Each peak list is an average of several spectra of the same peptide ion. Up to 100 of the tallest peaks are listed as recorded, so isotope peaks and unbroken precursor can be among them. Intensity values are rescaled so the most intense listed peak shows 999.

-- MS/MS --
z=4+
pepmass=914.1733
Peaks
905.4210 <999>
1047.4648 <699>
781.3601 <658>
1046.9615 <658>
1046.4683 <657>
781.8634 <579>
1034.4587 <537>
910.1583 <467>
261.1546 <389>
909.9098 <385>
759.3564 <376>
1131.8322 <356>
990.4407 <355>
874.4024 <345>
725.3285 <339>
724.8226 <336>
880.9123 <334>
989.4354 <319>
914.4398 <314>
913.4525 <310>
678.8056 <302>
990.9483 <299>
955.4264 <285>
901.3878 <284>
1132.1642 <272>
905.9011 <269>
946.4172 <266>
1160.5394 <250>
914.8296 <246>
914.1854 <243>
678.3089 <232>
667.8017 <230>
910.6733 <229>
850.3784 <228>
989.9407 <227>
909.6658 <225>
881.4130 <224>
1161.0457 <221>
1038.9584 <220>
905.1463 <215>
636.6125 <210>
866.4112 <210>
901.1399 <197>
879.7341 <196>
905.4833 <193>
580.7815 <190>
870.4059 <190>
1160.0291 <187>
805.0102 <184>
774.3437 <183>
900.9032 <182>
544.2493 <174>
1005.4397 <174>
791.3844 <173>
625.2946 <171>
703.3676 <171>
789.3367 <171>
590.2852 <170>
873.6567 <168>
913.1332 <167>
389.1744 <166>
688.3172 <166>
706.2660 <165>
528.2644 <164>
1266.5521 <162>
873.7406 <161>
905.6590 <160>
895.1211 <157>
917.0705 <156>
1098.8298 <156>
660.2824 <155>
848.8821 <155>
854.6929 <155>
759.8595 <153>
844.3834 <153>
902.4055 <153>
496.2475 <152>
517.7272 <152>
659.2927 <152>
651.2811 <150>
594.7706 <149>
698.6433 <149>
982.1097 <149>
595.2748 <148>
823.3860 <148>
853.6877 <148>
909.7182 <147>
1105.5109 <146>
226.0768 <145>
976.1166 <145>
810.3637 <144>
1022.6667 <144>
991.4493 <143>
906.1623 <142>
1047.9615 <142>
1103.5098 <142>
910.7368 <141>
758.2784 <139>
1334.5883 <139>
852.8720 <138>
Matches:
1. FLSGGQSEVEATQN[Deamidated]LNAM[Oxidation]NQGPNPWHVSFSYAR (outside chance, 35%)
2. FLSGGQSEVEATQ[Deamidated]NLNAM[Oxidation]NQGPNPWHVSFSYAR (outside chance, 30%)
3. FLSGGQ[Deamidated]SEVEATQNLNAM[Oxidation]NQGPNPWHVSFSYAR (outside chance, 15%)
4. FLSGGQSEVEATQNLN[Deamidated]AM[Oxidation]NQGPNPWHVSFSYAR (outside chance, 5%)
The fragments leave the site open.
Fragment ions (top candidate): 496.2475 is y4; 625.2946 is y10++; 759.3564 is y13++; 823.3860 is y14++; 989.4354 is y17++; 1046.4683 is y18++; 850.3784 is y22+++; 917.0705 is y24+++; 1131.8322 is y31+++; 261.1546 is b2; 590.2852 is b6; 905.4210 is b9; 1034.4587 is b10; 1105.5109 is b11; 1334.5883 is b13; 1266.5521 is y22-NH3++; 659.2927 is b7-H2O; 660.2824 is b7-NH3; 789.3367 is b8-NH3; 909.6658 is p-H2O++++; 909.9098 is p-NH3++++; 759.8595 is y13++ 13C; 910.1583 is p-NH3++++ 13C; 989.9407 is y17++ 13C; 990.4407 is y17++ 13C2; 990.9483 is y17++ 13C3; 1046.9615 is y18++ 13C; 1047.4648 is y18++ 13C2; 1047.9615 is y18++ 13C3; 1132.1642 is y31+++ 13C

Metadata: The sample was sourced from Zea mays. These are CID spectra.